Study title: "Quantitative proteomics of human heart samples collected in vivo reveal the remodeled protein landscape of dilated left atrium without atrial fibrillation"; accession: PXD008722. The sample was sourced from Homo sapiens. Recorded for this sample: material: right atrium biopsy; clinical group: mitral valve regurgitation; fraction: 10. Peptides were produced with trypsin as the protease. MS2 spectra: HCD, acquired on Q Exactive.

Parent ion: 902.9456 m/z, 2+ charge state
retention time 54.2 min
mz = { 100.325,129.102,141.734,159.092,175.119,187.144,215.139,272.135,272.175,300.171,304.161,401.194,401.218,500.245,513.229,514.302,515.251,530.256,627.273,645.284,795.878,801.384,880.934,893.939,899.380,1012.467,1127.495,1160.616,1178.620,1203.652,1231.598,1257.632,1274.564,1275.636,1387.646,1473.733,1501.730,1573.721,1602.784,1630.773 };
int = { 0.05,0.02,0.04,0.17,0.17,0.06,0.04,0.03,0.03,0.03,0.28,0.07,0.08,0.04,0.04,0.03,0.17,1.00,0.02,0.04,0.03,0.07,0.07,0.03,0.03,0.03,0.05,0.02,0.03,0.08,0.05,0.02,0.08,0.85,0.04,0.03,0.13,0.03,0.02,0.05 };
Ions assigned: 175.12 (y1), 304.16 (y2), 530.26 (y4), 645.28 (y5), 801.38 (y6), 515.25 (y8(2+)), 795.88 (y12(2+)), 215.14 (b2), 401.22 (b3), 514.30 (b4), 1160.62 (b9), 1275.64 (b10), 1501.73 (b12), 1630.77 (b13), 513.23 (y4-17), 627.27 (y5-18), 899.38 (y7-17), 1012.47 (y8-17), 1127.50 (y9-17), 1274.56 (y10-17), 1387.65 (y11-17), 1573.72 (y12-17), 1257.63 (b10-18), 187.14 (a2), 1473.73 (a12), 1602.78 (a13), 893.94 (precursor-18(2+)), 272.14 (int(DR)), 272.18 (int(LW-28)), 300.17 (int(LW)), 500.25 (int(DIDR)), 159.09 (imm. W)
Peptide call: TLWLFDIDRDPEER
ID confidence: 0.99
Mods: none
Calculated mass: 1803.8792 Da
Bonds covered: 9 of 13
Protein's organism: Homo sapiens
Measured neutral mass: 1803.877 Da
Residues whose order the peaks leave open: T1-L2, F5-D6, I7-D8, P11-E12